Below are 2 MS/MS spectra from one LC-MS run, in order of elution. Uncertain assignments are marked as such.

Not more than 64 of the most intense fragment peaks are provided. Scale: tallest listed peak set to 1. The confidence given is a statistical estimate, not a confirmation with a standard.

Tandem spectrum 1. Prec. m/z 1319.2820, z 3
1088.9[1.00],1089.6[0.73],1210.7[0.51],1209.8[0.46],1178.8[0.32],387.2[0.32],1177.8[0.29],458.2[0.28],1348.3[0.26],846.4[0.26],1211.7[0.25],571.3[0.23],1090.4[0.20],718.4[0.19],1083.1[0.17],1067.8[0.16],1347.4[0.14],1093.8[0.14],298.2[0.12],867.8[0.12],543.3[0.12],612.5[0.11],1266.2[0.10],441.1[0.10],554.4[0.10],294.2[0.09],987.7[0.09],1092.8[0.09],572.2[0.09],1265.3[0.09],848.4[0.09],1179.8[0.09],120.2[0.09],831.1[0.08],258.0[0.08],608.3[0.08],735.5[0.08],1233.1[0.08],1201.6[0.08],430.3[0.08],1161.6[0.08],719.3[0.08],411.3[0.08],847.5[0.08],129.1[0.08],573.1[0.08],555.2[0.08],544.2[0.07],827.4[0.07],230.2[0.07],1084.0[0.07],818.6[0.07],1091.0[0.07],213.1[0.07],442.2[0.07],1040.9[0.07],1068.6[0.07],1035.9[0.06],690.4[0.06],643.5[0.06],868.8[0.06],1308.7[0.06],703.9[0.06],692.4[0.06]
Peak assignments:
1088.9 y9
718.4 b13²⁺
571.3 y5-NH3
1308.7 y24-H2O²⁺
1035.9 b20-H2O²⁺
572.2 y5-NH3 iso1
Call: GDEEDTPMIC(cam)SSIVSTPVGIMASDYDPKLQMQEGVR, 0.25

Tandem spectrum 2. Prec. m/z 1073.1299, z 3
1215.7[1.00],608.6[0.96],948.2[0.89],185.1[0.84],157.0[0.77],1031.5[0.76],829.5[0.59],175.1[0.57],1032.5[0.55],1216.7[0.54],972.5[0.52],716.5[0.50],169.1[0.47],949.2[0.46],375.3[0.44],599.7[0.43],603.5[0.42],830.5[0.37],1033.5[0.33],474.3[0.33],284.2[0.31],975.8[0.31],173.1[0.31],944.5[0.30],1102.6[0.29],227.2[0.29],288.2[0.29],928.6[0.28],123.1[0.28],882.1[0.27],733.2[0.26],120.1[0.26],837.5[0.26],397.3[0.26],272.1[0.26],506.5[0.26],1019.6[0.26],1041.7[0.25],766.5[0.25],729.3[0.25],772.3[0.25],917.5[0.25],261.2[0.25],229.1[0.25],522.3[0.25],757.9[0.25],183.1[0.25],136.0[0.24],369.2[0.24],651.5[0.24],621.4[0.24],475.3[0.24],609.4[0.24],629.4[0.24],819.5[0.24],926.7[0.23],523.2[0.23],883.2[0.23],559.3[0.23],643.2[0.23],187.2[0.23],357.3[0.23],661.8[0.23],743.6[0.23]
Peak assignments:
175.1 y1 +R
288.2 y2 +L
375.3 y3 +S
474.3 y4 +V
603.5 y5 +E
1031.5 y8 +YHQ
928.6 y15²⁺
772.3 b6
829.5 b20³⁺
948.2 b23³⁺ +QEV
357.3 y3-H2O or y6-H2O²⁺
120.1 F immonium
136.0 Y immonium
1032.5 y8 iso1
Call: HMMDTRDC(cam)QVSFTFGPC(cam)DYHQEVSLR as its M+1 isotope, 0.20; SSYSPYGSGSGWSSSRGPYESGSGHSSGLGHR, 0.15

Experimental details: The sample material stems from Homo sapiens. Experimental condition: strain: HEK293T; material: cells; extract: GFP-Trap immunoprecipitation. Proteins were digested with trypsin. Instrument: Orbitrap Fusion, HCD. Low-resolution MS/MS; allow 0.5 m/z on fragment masses.